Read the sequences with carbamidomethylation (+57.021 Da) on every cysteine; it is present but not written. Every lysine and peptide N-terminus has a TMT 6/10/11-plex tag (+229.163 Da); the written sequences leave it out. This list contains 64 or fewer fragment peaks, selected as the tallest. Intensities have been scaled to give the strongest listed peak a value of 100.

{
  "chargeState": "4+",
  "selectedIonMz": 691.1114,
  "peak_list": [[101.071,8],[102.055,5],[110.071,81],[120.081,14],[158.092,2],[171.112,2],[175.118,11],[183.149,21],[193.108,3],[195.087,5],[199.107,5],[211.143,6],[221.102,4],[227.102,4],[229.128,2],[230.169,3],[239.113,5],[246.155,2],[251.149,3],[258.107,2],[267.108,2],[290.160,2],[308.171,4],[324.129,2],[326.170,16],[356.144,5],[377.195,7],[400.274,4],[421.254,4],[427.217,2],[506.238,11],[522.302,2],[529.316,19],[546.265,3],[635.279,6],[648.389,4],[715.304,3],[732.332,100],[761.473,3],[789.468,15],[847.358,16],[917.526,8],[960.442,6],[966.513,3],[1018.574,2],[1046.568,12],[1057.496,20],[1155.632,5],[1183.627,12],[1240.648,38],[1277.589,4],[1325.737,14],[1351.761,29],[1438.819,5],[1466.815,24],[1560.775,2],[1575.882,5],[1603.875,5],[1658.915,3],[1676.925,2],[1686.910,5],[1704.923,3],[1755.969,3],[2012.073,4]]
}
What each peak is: 175.118 = y(1)+ +R, 246.155 = y(2)+ +A, 377.195 = y(3)+ +M, 506.238 = y(4)+ +E, 635.279 = y(5)+ +E, 732.332 = y(6)+ +P, 847.358 = y(7)+ +D, 960.442 = y(8)+ +L, 1057.496 = y(9)+ +P, 400.274 = b(2)+ +GI, 529.316 = b(3)+ +E, 789.468 = b(5)+ +FL, 917.526 = b(6)+ +Q, 1046.568 = b(7)+ +E, 1183.627 = b(8)+ +H, 1240.648 = b(9)+ +G, 1466.815 = b(11)+ +LL, 1603.875 = b(12)+ +H, 1704.923 = b(13)+ +T, 158.092 = y(1)-NH3+, 229.128 = y(2)-NH3+, 715.304 = y(6)-NH3+, 1277.589 = y(11)-H2O+, 1560.775 = y(14)-H2O+, 1686.910 = b(13)-H2O+, 2012.073 = b(16)-H2O+, 761.473 = a(5)+, 1018.574 = a(7)+, 1155.632 = a(8)+, 1438.819 = a(11)+, 1575.882 = a(12)+, 1676.925 = a(13)+, 171.112 = GL internal, 183.149 = PL-CO internal, 195.087 = HG internal, 199.107 = TP internal, 211.143 = PL internal, 221.102 = HT-H2O internal, 227.102 = PE internal, 239.113 = HT internal, 251.149 = LH internal, 258.107 = QE internal, 267.108 = EH internal, 308.171 = HGL internal, 324.129 = EHG internal, 326.170 = PLD internal, 356.144 = PEE internal, 421.254 = HGLL internal, 427.217 = TPLD internal, 101.071 = imm(Q), 102.055 = imm(E), 110.071 = imm(H), 120.081 = imm(F), 230.169 = intact tag
Proposed peptides:
* GIEFLQEHGLLHTPLDPEEMAR: 0.99
Modifications: only the fixed ones | Elemental formula: C120[13C]4H194N31[15N]O37S | Monoisotopic mass: 2760.4108 Da | Order taken from the database: G1-I2, F4-L5

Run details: The sample under study is from Nematostella vectensis. The sample: material: decellularized mesoglea (extracellular matrix). Proteins were cut into peptides with trypsin. These spectra were measured on Q Exactive.